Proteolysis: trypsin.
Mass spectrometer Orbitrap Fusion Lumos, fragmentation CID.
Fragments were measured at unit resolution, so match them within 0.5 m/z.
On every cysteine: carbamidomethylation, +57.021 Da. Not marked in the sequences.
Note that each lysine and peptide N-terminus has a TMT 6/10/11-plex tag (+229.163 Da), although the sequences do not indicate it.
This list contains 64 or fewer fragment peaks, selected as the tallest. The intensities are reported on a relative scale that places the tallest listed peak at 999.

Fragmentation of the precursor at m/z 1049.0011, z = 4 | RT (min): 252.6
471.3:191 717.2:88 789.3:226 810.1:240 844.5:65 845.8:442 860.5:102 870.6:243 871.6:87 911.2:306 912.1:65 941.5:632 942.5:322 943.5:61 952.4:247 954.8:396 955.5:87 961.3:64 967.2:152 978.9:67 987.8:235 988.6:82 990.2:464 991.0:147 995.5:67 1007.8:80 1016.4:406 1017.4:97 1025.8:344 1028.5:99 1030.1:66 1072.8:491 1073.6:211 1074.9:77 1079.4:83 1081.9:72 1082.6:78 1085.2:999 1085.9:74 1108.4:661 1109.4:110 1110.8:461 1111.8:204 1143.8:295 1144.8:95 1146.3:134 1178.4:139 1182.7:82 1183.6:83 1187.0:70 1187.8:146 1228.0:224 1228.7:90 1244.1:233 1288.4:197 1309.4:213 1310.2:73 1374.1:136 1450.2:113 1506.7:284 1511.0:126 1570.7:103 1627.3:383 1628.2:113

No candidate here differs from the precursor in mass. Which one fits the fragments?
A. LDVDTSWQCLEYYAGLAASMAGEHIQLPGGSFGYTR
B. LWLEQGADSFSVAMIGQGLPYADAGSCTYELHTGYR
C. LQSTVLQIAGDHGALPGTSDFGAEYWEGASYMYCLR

LDVDTSWQCLEYYAGLAASMAGEHIQLPGGSFGYTR, listed as A. Matched b and y fragment ions: 20 for A, 5 for B and 6 for C.

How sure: confident, 99%
Peak annotations: y9++ 471.3 | y15++ 810.1 | y8 844.5 | y16++ 845.8 | b6 860.5 | b12++ 870.6 | y17++ 911.2 | y9 941.5 | y9 iso1 942.5 | y18++ 954.8 | y19++ 990.2 | y20++ 1025.8 | b7-H2O 1028.5 | y21++ 1081.9 | y22++ 1110.8 | b18++ 1143.8 | y23++ 1146.3 | y11 1182.7 | b19++ 1187.0 | y24++ 1228.0 | b21++ 1288.4 | y25++ 1309.4 | y26++ 1374.1 | b26++ 1570.7